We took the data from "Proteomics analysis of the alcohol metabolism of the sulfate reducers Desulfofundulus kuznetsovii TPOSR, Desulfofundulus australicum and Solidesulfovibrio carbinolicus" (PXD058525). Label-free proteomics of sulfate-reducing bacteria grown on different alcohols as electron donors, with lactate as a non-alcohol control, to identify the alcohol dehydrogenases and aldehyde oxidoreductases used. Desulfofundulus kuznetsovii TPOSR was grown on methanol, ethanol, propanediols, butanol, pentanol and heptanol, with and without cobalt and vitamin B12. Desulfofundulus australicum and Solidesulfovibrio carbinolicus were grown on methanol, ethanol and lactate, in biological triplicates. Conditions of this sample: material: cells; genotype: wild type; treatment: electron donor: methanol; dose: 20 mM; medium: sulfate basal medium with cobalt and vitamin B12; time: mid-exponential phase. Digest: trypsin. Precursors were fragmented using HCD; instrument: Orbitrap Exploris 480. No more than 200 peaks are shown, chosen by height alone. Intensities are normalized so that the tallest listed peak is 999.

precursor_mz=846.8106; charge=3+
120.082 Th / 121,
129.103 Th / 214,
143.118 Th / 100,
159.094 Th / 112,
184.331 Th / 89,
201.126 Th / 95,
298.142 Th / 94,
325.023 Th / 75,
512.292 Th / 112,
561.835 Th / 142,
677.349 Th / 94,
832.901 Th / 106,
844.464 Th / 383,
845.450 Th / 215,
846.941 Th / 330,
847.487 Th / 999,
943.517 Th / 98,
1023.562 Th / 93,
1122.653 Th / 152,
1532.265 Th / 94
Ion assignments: y8 = 844.464 | y9 = 943.517 | b9^2 = 512.292 | b10 = 1122.653 | b10^2 = 561.835
Interpretation: IRTEPVDLVVLATGMVPTTAIGER
Assignment confidence: 0.60